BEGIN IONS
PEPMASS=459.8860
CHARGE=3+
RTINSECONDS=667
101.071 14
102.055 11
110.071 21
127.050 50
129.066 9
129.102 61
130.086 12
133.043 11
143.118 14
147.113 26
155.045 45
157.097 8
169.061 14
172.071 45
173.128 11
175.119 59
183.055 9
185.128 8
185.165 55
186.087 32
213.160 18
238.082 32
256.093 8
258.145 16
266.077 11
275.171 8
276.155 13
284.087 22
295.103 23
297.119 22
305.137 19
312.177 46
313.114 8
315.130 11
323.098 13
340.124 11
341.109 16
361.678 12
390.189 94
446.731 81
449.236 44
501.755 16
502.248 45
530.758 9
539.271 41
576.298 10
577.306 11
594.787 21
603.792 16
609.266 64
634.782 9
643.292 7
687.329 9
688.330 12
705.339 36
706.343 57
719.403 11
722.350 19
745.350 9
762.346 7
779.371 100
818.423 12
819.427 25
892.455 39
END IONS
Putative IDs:
1. GNEGQLGLC(cam)HHR, probability 99%
Share of listed intensity explained: 60%
Cleavages seen: 9 of 11
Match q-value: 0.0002
From protein: Soluble scavenger receptor cysteine-rich domain-containing protein SSC5D (SSC5D, A1L4H1)
Protein positions: 91-102
Taxon: Homo sapiens
Neutral mass: 1376.636 Da
Peaks accounted for: {"imm(Q)": 101.071, "imm(E)": 102.055, "imm(H)": 110.071, "imm(C(cam))": 133.043, "b2-NH3": 155.045, "b2": 172.071, "y1": 175.119, "GQ internal": 186.087, "b3-NH3": 284.087, "EGQ-H2O internal": 297.119, "y4(2+)": 305.137, "y2": 312.177, "EGQ internal": 315.130, "b4-H2O": 340.124, "b4-NH3": 341.109, "y5(2+)": 361.678, "y6(2+)": 390.189, "y7(2+)": 446.731, "y3": 449.236, "y8-NH3(2+)": 502.248, "y9-NH3(2+)": 530.758, "y9(2+)": 539.271, "y10-H2O(2+)": 594.787, "y10(2+)": 603.792, "y4": 609.266, "y5": 722.350, "y6-NH3": 762.346, "y6": 779.371, "y7": 892.455}

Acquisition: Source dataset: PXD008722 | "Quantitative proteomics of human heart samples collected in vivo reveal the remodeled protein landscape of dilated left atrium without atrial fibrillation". The sample was taken from Homo sapiens. Sample details: material: right atrium biopsy; clinical group: mitral valve regurgitation; fraction: 11. Enzyme used for proteolysis: trypsin. Precursors were fragmented using HCD; instrument: Q Exactive.